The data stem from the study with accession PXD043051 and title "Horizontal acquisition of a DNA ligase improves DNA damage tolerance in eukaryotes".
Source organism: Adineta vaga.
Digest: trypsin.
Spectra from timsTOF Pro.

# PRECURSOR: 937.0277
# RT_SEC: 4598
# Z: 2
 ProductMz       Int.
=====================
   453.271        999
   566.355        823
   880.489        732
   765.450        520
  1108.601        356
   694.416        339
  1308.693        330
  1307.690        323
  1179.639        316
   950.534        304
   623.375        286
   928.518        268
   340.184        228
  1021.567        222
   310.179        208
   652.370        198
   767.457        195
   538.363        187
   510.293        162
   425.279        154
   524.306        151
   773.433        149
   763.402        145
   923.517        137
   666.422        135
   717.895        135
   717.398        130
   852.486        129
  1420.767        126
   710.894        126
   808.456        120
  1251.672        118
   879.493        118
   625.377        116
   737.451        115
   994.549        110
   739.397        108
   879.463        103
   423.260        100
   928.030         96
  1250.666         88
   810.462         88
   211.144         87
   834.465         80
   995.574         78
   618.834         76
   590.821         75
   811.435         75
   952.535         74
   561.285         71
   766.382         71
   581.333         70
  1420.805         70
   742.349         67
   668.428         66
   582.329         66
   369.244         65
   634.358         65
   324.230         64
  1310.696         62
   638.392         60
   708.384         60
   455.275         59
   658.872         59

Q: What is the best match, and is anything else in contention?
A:
1. IPLEIGAASAAANGLTLYK - near certain

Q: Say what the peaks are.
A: [(211.14, "b2"), (310.18, "y2"), (324.23, "b3"), (340.18, "int(PLE)"), (423.26, "y3"), (425.28, "a4"), (453.27, "b4"), (510.29, "int(PLEIG)"), (524.31, "y4"), (538.36, "a5"), (566.36, "b5"), (581.33, "int(PLEIGA)"), (623.38, "b6"), (666.42, "a7"), (694.42, "b7"), (710.89, "y15++"), (737.45, "a8"), (765.45, "b8"), (808.46, "y7"), (834.47, "b9-H2O"), (852.49, "b9"), (879.49, "y8"), (880.49, "y18++"), (923.52, "b10"), (928.03, "precursor-H2O++"), (928.52, "precursor-NH3++"), (950.53, "y9"), (994.55, "b11"), (1021.57, "y10"), (1108.60, "y11"), (1179.64, "b13"), (1250.67, "y13"), (1251.67, "y13 M+1"), (1307.69, "y14"), (1308.69, "y14 M+1"), (1420.77, "y15")]

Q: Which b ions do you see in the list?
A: b2, b3, b4, b5, b6, b7, b8, b9, b10, b11 and b13.